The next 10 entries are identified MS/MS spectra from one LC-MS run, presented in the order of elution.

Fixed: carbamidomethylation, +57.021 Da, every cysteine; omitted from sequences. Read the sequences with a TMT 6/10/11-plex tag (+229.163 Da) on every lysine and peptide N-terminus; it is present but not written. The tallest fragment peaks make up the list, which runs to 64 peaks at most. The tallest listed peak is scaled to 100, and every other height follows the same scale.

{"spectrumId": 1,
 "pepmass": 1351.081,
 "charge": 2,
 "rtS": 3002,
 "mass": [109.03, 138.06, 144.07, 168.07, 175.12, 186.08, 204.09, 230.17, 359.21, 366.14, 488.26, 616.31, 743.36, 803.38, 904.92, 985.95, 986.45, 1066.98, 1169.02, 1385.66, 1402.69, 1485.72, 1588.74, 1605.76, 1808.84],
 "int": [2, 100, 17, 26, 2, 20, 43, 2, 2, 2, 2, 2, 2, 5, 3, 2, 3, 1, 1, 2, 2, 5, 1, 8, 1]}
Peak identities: y1 (175.12) | b1 (359.21) | b2 (488.26) | b3 (616.31) | HexNAc fragment oxonium (138.06) | HexNAc fragment oxonium (144.07) | HexNAc-2H2O oxonium (168.07) | HexNAc-H2O oxonium (186.08) | HexNAc oxonium (204.09) | HexHexNAc oxonium (366.14) | Y1²⁺ (803.38) | Y2²⁺ (904.92) | Y3²⁺ (985.95) | Y4²⁺ (1066.98) | Y0 (1402.69) | Y1 (1605.76) | Y2 (1808.84) | intact tag (230.17) | Y3²⁺ M+1 (986.45)
Possible sequences:
* EEQFN(+1298.48)STYR (highly likely, 90%)
Explained intensity: 95% | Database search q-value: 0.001

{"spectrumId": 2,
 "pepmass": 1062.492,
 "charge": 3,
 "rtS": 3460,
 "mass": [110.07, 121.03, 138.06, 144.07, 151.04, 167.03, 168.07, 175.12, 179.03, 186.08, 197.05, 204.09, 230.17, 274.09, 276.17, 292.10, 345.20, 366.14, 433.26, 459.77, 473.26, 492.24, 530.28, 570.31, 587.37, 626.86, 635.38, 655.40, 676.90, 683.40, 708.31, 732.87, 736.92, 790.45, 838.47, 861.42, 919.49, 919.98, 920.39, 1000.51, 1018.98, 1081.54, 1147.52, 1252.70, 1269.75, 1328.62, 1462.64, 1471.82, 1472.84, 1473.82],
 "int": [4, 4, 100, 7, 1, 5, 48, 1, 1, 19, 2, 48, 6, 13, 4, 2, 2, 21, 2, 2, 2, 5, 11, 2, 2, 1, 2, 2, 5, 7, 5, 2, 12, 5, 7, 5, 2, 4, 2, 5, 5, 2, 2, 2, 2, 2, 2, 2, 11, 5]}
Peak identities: y3 (587.37) | b1 (345.20) | b2 (473.26) | b3 (570.31) | b4 (683.40) | a4 (655.40) | HexNAc fragment oxonium (138.06) | HexNAc fragment oxonium (144.07) | HexNAc-2H2O oxonium (168.07) | HexNAc-H2O oxonium (186.08) | HexNAc oxonium (204.09) | NeuAc-H2O oxonium (274.09) | NeuAc oxonium (292.10) | HexHexNAc oxonium (366.14) | Y0²⁺ (635.38) | Y1²⁺ (736.92) | Y2²⁺ (838.47) | Y3²⁺ (919.49) | Y4²⁺ (1000.51) | Y5²⁺ (1081.54) | Y0 (1269.75) | Y1 (1472.84) | intact tag (230.17) | Y3²⁺ M+1 (919.98)
Possible sequences:
* DQPIPN(+1913.68)K with an M+2 precursor (highly likely, 90%)
Explained intensity: 79% | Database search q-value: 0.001 | Protein's organism: Felis catus

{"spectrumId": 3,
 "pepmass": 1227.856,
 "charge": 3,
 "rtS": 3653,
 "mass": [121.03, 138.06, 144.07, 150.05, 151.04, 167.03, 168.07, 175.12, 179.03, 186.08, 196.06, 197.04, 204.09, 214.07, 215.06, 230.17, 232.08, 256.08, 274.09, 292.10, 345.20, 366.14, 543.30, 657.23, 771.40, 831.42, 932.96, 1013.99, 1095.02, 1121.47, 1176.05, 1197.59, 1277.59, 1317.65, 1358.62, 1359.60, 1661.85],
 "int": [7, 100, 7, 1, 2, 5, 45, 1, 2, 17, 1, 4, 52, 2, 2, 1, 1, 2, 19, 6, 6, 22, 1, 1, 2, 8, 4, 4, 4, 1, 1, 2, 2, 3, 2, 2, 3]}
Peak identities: y1 (175.12) | b1 (345.20) | b3 (543.30) | HexNAc fragment oxonium (138.06) | HexNAc fragment oxonium (144.07) | HexNAc-2H2O oxonium (168.07) | HexNAc-H2O oxonium (186.08) | HexNAc oxonium (204.09) | HexHexNAc oxonium (366.14) | Y1²⁺ (831.42) | Y2²⁺ (932.96) | Y3²⁺ (1013.99) | Y4²⁺ (1095.02) | Y5²⁺ (1176.05) | Y1 (1661.85) | intact tag (230.17)
Possible sequences:
* DPTPVANCTVR, glycosylated (about 2223 Da of glycan, composition uncertain) (highly likely, 90%)

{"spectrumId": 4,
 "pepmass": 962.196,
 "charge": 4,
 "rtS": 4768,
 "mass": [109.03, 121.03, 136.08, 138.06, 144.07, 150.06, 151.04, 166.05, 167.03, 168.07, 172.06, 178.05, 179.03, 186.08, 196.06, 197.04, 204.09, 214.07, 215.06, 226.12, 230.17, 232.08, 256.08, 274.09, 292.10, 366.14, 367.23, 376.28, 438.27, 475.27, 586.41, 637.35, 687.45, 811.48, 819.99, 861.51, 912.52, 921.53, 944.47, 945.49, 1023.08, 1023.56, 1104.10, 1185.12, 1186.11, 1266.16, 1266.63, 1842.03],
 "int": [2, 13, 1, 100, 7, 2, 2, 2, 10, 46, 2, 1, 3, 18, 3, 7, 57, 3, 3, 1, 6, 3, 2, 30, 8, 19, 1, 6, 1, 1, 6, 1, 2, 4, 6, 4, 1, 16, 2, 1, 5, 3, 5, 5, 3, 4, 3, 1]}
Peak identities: y1 (376.28) | y3 (586.41) | y4 (687.45) | b1 (367.23) | b2 (438.27) | HexNAc fragment oxonium (138.06) | HexNAc fragment oxonium (144.07) | HexNAc-2H2O oxonium (168.07) | HexNAc-H2O oxonium (186.08) | HexNAc oxonium (204.09) | NeuAc-H2O oxonium (274.09) | NeuAc oxonium (292.10) | HexHexNAc oxonium (366.14) | Y0²⁺ (819.99) | Y1²⁺ (921.53) | Y3²⁺ (1104.10) | Y4²⁺ (1185.12) | intact tag (230.17)
Possible sequences:
* HAN(+2204.77)WTLTPLK with an M+2 precursor (highly likely, 90%)
Explained intensity: 78% | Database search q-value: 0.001 | Protein's organism: Felis catus

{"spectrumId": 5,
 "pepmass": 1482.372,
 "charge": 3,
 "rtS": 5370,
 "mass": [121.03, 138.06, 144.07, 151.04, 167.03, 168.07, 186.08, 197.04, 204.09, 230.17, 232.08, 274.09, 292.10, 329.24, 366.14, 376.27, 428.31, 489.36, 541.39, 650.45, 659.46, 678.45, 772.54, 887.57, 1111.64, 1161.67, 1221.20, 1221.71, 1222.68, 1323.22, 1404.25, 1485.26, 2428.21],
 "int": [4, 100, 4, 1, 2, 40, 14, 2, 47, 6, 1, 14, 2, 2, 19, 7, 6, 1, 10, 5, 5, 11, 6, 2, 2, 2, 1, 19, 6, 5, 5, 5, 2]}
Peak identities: y1 (376.27) | y2 (489.36) | y4 (659.46) | y5 (772.54) | y6 (887.57) | b1 (329.24) | b2 (428.31) | b3 (541.39) | b4 (678.45) | a4 (650.45) | HexNAc fragment oxonium (138.06) | HexNAc fragment oxonium (144.07) | HexNAc-2H2O oxonium (168.07) | HexNAc-H2O oxonium (186.08) | HexNAc oxonium (204.09) | NeuAc-H2O oxonium (274.09) | NeuAc oxonium (292.10) | HexHexNAc oxonium (366.14) | Y1²⁺ (1221.71) | Y3²⁺ (1404.25) | intact tag (230.17)
Possible sequences:
* VVLHPN(+2204.77)YSNVDIGLIK with an M+1 precursor (highly likely, 90%)
Explained intensity: 91% | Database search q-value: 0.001

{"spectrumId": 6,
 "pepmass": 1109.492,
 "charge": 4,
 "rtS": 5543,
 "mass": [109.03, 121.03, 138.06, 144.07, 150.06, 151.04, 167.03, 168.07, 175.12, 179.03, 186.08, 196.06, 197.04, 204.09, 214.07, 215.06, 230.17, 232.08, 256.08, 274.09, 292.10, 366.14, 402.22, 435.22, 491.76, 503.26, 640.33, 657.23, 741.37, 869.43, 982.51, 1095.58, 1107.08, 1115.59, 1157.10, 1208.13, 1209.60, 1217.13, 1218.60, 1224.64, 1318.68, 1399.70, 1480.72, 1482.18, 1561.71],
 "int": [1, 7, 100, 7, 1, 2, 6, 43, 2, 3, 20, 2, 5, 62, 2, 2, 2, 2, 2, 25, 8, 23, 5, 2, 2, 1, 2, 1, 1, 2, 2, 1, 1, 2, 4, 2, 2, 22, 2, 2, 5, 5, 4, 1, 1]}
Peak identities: y1 (175.12) | b2 (402.22) | b3 (503.26) | b4 (640.33) | b5 (741.37) | b6 (869.43) | b6²⁺ (435.22) | b7 (982.51) | b7²⁺ (491.76) | b9 (1224.64) | HexNAc fragment oxonium (138.06) | HexNAc fragment oxonium (144.07) | HexNAc-2H2O oxonium (168.07) | HexNAc-H2O oxonium (186.08) | HexNAc oxonium (204.09) | NeuAc-H2O oxonium (274.09) | NeuAc oxonium (292.10) | HexHexNAc oxonium (366.14) | HexHexNAcNeuAc oxonium (657.23) | Y0²⁺ (1115.59) | Y1²⁺ (1217.13) | Y3²⁺ (1399.70) | Y4²⁺ (1480.72) | intact tag (230.17)
Possible sequences:
* GDTHTQILEGLGFN(+2204.77)LTER (highly likely, 90%)
Explained intensity: 86% | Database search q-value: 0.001 | Protein's organism: Felis catus

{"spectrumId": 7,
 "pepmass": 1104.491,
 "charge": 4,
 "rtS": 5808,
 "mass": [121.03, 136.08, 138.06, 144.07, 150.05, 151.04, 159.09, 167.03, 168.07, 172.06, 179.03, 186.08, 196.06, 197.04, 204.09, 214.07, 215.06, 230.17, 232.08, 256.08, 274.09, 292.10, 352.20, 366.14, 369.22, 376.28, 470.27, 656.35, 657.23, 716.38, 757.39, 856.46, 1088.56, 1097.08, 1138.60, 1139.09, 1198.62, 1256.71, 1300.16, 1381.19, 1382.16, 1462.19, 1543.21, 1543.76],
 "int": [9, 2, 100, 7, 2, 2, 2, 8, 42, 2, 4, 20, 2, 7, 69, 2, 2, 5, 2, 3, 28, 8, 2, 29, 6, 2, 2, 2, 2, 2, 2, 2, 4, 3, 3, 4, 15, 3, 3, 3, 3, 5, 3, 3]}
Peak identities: y3 (369.22) | y4 (470.27) | y5 (656.35) | y6 (757.39) | y7 (856.46) | y11 (1256.71) | y3-NH3 (352.20) | HexNAc fragment oxonium (138.06) | HexNAc fragment oxonium (144.07) | HexNAc-2H2O oxonium (168.07) | HexNAc-H2O oxonium (186.08) | HexNAc oxonium (204.09) | NeuAc-H2O oxonium (274.09) | NeuAc oxonium (292.10) | HexHexNAc oxonium (366.14) | HexHexNAcNeuAc oxonium (657.23) | Y0²⁺ (1097.08) | Y1²⁺ (1198.62) | Y2²⁺ (1300.16) | Y3²⁺ (1381.19) | Y4²⁺ (1462.19) | Y5²⁺ (1543.21) | Imm-W (159.09) | intact tag (230.17)
Possible sequences:
* FTNETDSTVIVTWTPPR carrying about 2222 Da of N-glycan of unsettled composition (highly likely, 90%)

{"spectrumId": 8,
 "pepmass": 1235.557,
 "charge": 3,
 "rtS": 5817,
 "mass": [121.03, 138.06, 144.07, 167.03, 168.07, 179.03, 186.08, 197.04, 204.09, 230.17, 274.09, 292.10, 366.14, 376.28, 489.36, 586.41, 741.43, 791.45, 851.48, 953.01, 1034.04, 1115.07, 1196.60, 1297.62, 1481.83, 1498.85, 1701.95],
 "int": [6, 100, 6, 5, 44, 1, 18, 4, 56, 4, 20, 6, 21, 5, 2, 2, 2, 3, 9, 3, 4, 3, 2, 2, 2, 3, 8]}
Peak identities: y1 (376.28) | y2 (489.36) | HexNAc fragment oxonium (138.06) | HexNAc fragment oxonium (144.07) | HexNAc-2H2O oxonium (168.07) | HexNAc-H2O oxonium (186.08) | HexNAc oxonium (204.09) | NeuAc-H2O oxonium (274.09) | NeuAc oxonium (292.10) | HexHexNAc oxonium (366.14) | Y1²⁺ (851.48) | Y2²⁺ (953.01) | Y3²⁺ (1034.04) | Y4²⁺ (1115.07) | Y0 (1498.85) | Y1 (1701.95) | intact tag (230.17)
Possible sequences:
* MFN(+2204.77)TSSLLK with an M+1 precursor (highly likely, 90%)
Explained intensity: 92% | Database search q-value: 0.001 | Protein's organism: Felis catus

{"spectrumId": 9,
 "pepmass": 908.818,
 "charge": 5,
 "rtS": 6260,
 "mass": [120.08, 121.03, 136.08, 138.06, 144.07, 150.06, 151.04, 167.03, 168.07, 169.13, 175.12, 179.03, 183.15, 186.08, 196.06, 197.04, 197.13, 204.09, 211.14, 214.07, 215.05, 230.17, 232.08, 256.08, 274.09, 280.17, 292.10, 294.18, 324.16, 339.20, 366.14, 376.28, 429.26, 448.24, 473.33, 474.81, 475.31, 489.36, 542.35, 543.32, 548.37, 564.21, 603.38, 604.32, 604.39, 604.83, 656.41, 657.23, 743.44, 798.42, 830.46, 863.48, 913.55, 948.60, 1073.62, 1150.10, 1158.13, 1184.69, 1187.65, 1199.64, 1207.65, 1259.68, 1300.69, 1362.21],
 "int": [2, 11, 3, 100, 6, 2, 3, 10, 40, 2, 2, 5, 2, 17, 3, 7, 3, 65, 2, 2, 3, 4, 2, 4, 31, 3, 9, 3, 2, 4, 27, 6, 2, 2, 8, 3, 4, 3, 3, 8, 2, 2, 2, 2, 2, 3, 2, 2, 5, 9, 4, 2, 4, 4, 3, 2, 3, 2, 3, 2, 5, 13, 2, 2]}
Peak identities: y1 (175.12) | y5 (543.32) | y6 (656.41) | y7 (743.44) | y9 (913.55) | y12 (1184.69) | b3 (429.26) | b4 (542.35) | HexNAc fragment oxonium (138.06) | HexNAc fragment oxonium (144.07) | HexNAc-2H2O oxonium (168.07) | HexNAc-H2O oxonium (186.08) | HexNAc oxonium (204.09) | HexHexNAc oxonium (366.14) | Y0²⁺ (1158.13) | Y1²⁺ (1259.68) | int(LP-CO) (183.15) | int(LP) (211.14) | intact tag (230.17)
Possible sequences:
* AGALCLSNDTGLGLSLPASLR, glycosylated (about 2223 Da of glycan, composition uncertain), taking the precursor as the M+2 isotope peak (highly likely, 90%)

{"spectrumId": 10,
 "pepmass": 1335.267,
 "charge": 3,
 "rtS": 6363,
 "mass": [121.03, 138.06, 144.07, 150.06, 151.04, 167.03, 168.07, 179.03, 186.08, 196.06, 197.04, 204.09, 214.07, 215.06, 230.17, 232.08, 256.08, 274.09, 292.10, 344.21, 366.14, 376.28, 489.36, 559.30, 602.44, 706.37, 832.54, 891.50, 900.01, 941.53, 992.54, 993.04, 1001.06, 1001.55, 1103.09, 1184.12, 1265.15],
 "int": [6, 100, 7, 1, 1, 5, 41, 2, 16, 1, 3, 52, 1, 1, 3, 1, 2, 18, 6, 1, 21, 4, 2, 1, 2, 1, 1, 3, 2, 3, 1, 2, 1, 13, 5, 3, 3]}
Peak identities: y1 (376.28) | y2 (489.36) | y3 (602.44) | y5 (832.54) | b1 (344.21) | b3 (559.30) | b4 (706.37) | HexNAc fragment oxonium (138.06) | HexNAc fragment oxonium (144.07) | HexNAc-2H2O oxonium (168.07) | HexNAc-H2O oxonium (186.08) | HexNAc oxonium (204.09) | NeuAc-H2O oxonium (274.09) | NeuAc oxonium (292.10) | HexHexNAc oxonium (366.14) | Y0²⁺ (900.01) | Y1²⁺ (1001.55) | Y2²⁺ (1103.09) | Y3²⁺ (1184.12) | Y4²⁺ (1265.15) | intact tag (230.17)
Possible sequences:
* NTNFN(+2204.77)FTELLK (highly likely, 90%)
Explained intensity: 90% | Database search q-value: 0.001

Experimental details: Sample: Felis catus. Recorded for this sample: material: serum. For digestion, trypsin was used. Mass spectrometer used: Q Exactive.